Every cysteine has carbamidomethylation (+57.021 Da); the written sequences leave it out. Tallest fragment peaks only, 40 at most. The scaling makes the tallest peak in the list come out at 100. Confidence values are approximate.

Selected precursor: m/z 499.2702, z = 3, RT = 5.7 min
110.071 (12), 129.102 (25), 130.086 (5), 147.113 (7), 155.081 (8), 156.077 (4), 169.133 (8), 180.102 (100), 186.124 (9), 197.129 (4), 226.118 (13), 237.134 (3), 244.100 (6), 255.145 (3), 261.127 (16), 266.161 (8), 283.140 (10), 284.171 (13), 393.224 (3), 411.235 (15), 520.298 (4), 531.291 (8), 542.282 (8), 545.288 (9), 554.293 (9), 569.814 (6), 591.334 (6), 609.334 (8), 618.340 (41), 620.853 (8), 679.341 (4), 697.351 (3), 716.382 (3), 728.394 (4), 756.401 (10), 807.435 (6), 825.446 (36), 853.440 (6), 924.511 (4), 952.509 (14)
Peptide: IM(+15.99)PGAGKPHAHVHK [high]
PTMs: oxidation on M2
Formula: C66H106N22O16S
Precursor error: +0.7 ppm
Matched intensity: 50%
Cleavages seen: 8 of 13
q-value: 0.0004
Measured neutral mass: 1494.789 Da
Residues whose order the peaks leave open: I1-M2, G4-K7, H11-V12
Assignments:
- 110.071: imm H
- 129.102: y1-H2O
- 130.086: y1-NH3
- 147.113: y1
- 197.129: b2-CH4SO
- 226.118: PGA internal
- 261.127: b2
- 266.161: y2-H2O
- 283.140: PGAG internal
- 284.171: y2
- 411.235: PGAGK internal
- 520.298: y4
- 542.282: PHAHV internal
- 569.814: y11(2+)
- 591.334: y5
- 618.340: y12(2+)
- 679.341: PHAHVH internal
- 728.394: y6
- 825.446: y7

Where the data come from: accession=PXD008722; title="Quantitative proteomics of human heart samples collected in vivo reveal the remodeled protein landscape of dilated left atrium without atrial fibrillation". The sample is from Homo sapiens. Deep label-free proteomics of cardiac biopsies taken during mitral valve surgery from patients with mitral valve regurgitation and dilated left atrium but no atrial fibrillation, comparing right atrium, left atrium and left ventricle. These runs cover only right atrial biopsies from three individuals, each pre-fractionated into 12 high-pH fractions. Sample conditions: material: right atrium biopsy; clinical group: mitral valve regurgitation; fraction: 9. Proteolysis: trypsin. MS/MS on Q Exactive, fragmentation by HCD.